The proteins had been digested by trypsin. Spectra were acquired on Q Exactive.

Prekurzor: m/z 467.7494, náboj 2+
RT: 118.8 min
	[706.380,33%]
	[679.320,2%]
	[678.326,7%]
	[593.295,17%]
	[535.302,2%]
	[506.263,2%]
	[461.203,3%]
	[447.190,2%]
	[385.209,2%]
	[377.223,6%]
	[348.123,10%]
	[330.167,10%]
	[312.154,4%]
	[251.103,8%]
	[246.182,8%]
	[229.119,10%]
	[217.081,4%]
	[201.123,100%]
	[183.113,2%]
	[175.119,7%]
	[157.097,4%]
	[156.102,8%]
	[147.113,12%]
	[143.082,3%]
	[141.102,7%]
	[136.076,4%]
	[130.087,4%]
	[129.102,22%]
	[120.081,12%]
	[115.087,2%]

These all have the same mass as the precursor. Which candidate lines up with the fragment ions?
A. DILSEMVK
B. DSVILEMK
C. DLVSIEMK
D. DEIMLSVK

A, i.e. DILSEMVK. Matches among the b and y ions: 7 for A, 1 for B, 3 for C and 2 for D.

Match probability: 0.99
Peak annotations:
147.11 y1
246.18 y2
377.22 y3
506.26 y4
593.30 y5
706.38 y6
229.12 b2
129.10 y1-H2O
130.09 y1-NH3
201.12 a2
217.08 int SE
312.15 int LSE-H2O
330.17 int LSE
348.12 int SEM
447.19 int SEMV